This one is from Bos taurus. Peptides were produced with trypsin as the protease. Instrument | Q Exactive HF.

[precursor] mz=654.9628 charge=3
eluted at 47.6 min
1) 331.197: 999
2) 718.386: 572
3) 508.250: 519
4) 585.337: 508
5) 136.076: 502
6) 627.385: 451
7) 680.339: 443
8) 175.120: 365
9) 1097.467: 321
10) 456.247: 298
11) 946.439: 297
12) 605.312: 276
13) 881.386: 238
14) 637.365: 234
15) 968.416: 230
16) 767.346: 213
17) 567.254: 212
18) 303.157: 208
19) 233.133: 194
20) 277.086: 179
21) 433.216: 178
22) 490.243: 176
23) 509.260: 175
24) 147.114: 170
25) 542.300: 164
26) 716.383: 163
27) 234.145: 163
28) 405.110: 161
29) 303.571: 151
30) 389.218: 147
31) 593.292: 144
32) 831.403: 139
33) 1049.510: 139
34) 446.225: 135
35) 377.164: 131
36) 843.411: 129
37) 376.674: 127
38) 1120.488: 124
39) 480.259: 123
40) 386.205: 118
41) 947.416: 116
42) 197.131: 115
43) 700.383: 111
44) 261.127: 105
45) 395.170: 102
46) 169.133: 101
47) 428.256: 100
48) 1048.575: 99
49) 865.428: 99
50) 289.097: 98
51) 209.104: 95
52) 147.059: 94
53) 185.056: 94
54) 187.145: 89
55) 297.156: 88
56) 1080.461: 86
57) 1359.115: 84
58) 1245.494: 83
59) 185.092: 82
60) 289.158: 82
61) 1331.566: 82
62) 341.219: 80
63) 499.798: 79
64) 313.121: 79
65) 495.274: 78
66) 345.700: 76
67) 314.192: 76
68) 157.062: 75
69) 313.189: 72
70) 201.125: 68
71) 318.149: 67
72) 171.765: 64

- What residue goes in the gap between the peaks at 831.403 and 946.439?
  Subtraction gives 115.036, which matches the residue mass of aspartate (D) (115.027).

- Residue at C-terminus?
  R (arginine).

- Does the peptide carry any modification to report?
  Yes (propionamide on C9).

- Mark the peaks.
  y1	175.12
y3	389.22
y5	585.34
y6	716.38
y7	831.40
y8	946.44
y9	1120.49
b2	209.10
b6	567.25
b7	680.34
b8	843.41
internal C[Propionamide]DD	405.11
immonium Y	136.08

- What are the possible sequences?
  HATGEAIYC[Propionamide]DDMPVVDR
Match probability: 99%
Likely interfering peptide: EAHGLPIM[Oxidation]ESNC[Propionamide]FDPSK, charge 3, m/z 654.63; its peaks: y1 147.11, y2 234.15, y3 331.20, b4 395.17, y4 446.23, y5 593.29, b6 605.31, y6 767.35, b8 865.43, y7 881.39, y8 968.42, y9 1097.47